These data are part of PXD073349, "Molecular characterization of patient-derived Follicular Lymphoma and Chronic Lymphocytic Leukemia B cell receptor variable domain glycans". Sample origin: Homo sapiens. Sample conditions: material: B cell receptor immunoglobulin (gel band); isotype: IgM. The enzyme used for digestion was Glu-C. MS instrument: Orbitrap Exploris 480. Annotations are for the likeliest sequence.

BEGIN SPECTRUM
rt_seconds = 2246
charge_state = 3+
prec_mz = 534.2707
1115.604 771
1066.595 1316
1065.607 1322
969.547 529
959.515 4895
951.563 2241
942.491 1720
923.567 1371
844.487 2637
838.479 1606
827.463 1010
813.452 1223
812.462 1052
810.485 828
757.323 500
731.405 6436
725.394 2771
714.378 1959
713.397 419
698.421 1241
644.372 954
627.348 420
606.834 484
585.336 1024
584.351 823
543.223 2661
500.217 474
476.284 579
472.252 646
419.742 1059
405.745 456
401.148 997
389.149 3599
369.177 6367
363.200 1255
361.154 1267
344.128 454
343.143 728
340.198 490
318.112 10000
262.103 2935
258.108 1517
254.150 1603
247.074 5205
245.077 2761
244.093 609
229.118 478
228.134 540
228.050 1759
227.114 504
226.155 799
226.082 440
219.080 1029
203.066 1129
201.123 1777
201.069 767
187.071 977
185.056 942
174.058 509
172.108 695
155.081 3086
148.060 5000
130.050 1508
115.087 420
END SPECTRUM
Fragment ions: y1 148.06, y2 262.10, y5 644.37, y6 731.41, y7 844.49, y8 959.52, y10 1115.60, y11(2+) 606.83, b2 247.07, b3 318.11, b4 389.15, b6 543.22, b8 757.32, y1-H2O 130.05, y2-H2O 244.09, y2-NH3 245.08, y5-NH3 627.35, y6-H2O 713.40, y6-NH3 714.38, y7-NH3 827.46, y8-NH3 942.49, a2 219.08, a4 361.15, internal PG 155.08, internal DA 187.07, internal LS 201.12, internal LN 228.13, internal DL 229.12, internal PGV 254.15, internal DAA 258.11, internal PGVD 369.18, internal DLSR 472.25
Top candidate: MDAAPGVDLSRILNE
Estimated probability: 99%
Modifications: none; Molecular formula: C67H113N19O24S; Calculated mass: 1599.7927 Da; Share of listed intensity explained: 70%; Observed mass: 1599.790 Da; Stretches of unproven order: M1-D2, R11-L13